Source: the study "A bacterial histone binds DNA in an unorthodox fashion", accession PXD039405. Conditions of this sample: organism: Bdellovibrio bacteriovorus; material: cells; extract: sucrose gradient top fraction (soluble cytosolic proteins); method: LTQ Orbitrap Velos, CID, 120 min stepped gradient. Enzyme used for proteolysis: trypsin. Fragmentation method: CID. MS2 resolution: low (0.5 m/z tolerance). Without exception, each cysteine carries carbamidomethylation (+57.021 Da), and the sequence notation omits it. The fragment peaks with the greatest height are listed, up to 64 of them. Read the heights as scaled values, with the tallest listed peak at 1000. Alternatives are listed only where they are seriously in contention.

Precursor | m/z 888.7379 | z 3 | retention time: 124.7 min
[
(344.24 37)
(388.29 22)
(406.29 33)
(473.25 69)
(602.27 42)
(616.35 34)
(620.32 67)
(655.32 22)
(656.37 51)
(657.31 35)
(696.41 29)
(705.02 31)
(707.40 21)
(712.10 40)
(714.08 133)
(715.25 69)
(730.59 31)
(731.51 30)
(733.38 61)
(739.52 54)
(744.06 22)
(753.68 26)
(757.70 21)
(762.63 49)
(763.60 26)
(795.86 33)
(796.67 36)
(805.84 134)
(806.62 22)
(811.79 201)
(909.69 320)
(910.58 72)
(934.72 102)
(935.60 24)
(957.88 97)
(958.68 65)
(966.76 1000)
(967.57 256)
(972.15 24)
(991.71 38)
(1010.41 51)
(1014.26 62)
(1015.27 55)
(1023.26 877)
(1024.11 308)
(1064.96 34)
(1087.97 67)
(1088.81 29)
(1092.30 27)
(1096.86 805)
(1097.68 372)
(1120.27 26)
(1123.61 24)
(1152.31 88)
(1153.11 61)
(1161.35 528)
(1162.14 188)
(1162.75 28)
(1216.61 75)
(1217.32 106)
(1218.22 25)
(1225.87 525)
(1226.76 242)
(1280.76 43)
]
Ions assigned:
  696.41 y6
  934.72 y8 +TH
  656.37 y11^2 +M[Oxidation]DD
  714.08 y12^2 +D
  909.69 y15^2 +YLD
  966.76 y16^2 +N
  1023.26 y17^2 +L
  1096.86 y18^2 +F
  1161.35 y19^2 +E
  1225.87 y20^2 +E
  344.24 b3 +DVE
  473.25 b4 +E
  620.32 b5 +F
  733.38 b6 +L
  1010.41 b8 +NY
  1123.61 b9 +L
  1152.31 y19-H2O^2
  602.27 b5-H2O
  805.84 b20-NH3^3 or b20-H2O^3
  811.79 b20^3 or y20-H2O^3
  957.88 y16-H2O^2 or y16-NH3^2
  935.60 y8 13C
Candidate: DVEEFLNYLDDM[Oxidation]DDTHRVHATI
Conf.: secure, 99%
Chemical formula: C114H170N30O42S
Precursor mass error: +4.1 ppm
Explained intensity: 65%
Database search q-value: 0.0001
Protein match: Probable transcriptional regulatory protein Bd1964 (Bd1964, P62033)
Residues: 211-232
Organism: Bdellovibrio bacteriovorus
Residues whose order the peaks leave open: D1-V2, M12-D14, T15-H16, R17-I22